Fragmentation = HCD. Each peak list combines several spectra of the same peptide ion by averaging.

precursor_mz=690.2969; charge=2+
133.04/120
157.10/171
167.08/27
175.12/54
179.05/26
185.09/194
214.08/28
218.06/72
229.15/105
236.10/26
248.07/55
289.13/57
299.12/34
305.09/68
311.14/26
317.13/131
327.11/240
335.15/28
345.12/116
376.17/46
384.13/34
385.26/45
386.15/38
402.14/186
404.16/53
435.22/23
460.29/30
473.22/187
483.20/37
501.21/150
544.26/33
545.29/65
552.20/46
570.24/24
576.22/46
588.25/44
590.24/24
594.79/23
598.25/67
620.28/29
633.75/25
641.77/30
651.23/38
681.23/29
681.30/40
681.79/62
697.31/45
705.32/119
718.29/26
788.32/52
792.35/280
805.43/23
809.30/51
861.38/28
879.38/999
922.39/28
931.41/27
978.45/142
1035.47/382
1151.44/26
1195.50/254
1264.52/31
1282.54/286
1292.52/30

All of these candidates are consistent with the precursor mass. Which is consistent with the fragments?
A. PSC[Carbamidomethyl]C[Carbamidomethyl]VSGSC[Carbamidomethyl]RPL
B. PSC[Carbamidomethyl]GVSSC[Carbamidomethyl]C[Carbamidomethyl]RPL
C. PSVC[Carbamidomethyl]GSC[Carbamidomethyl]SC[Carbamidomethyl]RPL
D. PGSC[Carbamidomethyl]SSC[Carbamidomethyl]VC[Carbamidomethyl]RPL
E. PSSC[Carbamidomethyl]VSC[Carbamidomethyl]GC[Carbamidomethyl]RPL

PSC[Carbamidomethyl]GVSSC[Carbamidomethyl]C[Carbamidomethyl]RPL, listed as B.

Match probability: 0.99
Ions assigned:
229.15  y2
385.26  y3
545.29  y4
705.32  y5
792.35  y6
879.38  y7
978.45  y8
1035.47  y9
1195.50  y10
598.25  y10 2+
1282.54  y11
641.77  y11 2+
185.09  b2
345.12  b3
402.14  b4
501.21  b5
588.25  b6
1151.44  b10
576.22  b10 2+
861.38  y7-H2O
1264.52  y11-H2O
167.08  b2-H2O
327.11  b3-H2O
384.13  b4-H2O
483.20  b5-H2O
570.24  b6-H2O
157.10  a2
317.13  a3
473.22  a5
681.30  prec-H2O 2+
218.06  int C[Carbamidomethyl]G
248.07  int SC[Carbamidomethyl]
305.09  int SC[Carbamidomethyl]G
404.16  int SC[Carbamidomethyl]GV
133.04  immonium C(cam)
681.79  prec-H2O 2+ isotope